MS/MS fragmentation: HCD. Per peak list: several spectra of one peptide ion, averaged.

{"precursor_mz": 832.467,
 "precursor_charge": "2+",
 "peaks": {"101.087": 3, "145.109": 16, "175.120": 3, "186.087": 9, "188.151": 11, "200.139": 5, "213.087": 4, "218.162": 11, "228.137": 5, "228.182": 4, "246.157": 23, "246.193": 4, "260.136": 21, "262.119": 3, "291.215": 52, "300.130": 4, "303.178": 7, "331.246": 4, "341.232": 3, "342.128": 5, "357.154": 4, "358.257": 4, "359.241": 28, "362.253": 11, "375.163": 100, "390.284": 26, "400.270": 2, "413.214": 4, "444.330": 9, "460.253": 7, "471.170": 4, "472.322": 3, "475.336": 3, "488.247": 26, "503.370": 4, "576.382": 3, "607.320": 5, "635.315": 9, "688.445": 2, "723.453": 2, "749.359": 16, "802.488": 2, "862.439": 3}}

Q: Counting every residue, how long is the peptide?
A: Its length is 12 residues.

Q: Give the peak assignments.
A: 291.215: y1 | 390.284: y2 | 503.370: y3 | 688.445: y5 | 802.488: y6 | 260.136: b1 | 375.163: b2 | 488.247: b3 | 635.315: b4 | 749.359: b5 | 862.439: b6 | 357.154: b2-H2O | 460.253: a3 | 607.320: a4 | 186.087: internal-NA | 200.139: internal-NI-CO | 228.137: internal-NI | 262.119: internal-FN | 300.130: internal-NAN | 413.214: internal-NINA | 145.109: whole tag

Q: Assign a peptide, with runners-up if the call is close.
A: [iTRAQ4plex]-DDLFNINANIVK[iTRAQ4plex] - secure

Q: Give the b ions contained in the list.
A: b1, b2, b3, b4, b5 and b6.

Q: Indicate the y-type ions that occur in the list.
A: y1, y2, y3, y5 and y6.

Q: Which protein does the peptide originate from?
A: Malate dehydrogenase, chloroplastic (At3g47520, Q9SN86), residues 169 to 180.